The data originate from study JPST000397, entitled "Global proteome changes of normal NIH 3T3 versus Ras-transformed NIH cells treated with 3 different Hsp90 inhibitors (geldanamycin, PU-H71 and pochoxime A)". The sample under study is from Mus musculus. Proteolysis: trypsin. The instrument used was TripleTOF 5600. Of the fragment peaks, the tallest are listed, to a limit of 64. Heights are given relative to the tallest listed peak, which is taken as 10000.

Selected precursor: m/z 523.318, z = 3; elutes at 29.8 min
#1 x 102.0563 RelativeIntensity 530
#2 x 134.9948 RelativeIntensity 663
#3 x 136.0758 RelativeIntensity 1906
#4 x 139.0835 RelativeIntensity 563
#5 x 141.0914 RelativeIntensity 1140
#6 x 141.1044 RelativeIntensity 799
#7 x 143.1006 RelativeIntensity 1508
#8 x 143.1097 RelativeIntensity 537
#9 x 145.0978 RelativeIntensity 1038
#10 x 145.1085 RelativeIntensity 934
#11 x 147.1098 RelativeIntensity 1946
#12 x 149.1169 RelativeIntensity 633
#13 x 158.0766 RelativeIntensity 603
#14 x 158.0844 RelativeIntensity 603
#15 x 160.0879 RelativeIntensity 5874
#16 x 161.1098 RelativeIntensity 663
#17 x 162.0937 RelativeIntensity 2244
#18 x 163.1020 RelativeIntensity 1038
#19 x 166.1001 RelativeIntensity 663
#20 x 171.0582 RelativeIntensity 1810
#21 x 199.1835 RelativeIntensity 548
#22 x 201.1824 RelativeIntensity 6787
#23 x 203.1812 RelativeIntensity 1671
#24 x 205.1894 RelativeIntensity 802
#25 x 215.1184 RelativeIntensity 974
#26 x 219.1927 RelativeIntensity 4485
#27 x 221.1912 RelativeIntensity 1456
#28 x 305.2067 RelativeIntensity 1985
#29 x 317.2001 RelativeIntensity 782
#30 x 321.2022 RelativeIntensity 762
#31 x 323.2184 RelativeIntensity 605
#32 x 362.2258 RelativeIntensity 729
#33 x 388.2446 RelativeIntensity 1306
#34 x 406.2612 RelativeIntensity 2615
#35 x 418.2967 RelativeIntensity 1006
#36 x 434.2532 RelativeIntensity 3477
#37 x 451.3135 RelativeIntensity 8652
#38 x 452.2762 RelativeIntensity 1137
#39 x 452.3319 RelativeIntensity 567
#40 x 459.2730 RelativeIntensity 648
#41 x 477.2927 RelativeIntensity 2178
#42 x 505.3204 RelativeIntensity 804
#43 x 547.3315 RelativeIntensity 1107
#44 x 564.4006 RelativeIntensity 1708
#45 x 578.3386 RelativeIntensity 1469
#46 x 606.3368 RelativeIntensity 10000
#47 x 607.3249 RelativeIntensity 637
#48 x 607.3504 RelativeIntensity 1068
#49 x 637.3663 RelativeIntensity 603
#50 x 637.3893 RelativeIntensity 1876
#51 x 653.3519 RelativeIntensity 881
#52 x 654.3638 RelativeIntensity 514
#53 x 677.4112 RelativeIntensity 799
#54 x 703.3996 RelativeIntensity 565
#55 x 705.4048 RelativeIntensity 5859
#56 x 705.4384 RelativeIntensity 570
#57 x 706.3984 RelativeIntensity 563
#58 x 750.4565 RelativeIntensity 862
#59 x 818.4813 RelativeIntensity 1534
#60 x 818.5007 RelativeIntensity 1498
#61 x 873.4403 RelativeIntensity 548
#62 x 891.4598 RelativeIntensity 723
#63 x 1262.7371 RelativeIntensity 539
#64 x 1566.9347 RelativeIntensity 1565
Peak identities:
m/z 451.3135: y1 +K[iTRAQ8plex]
m/z 637.3893: y3 +DA
m/z 750.4565: y4 +L
m/z 406.2612: b1 +[iTRAQ8plex]-T
m/z 477.2927: b2 +A
m/z 606.3368: b3 +E
m/z 705.4048: b4 +V
m/z 818.5007: b5 +L
m/z 505.3204: y2-NH3
m/z 578.3386: a3
m/z 677.4112: a4
Potential peptides:
- [iTRAQ8plex]-TAEVLLDAK[iTRAQ8plex] (99%)
PTMs: an iTRAQ 8-plex tag on the N-terminus and an iTRAQ 8-plex tag on K9
Elemental formula: C56[13C]14H122N16[15N]2O21
Theoretical neutral mass: 1566.9442 Da
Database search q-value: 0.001
Protein: Dystonin (Dst, Q91ZU6)
Residues: 4040-4048
Precursor neutral mass: 1566.932 Da
Residues whose order the peaks leave open: D7-A8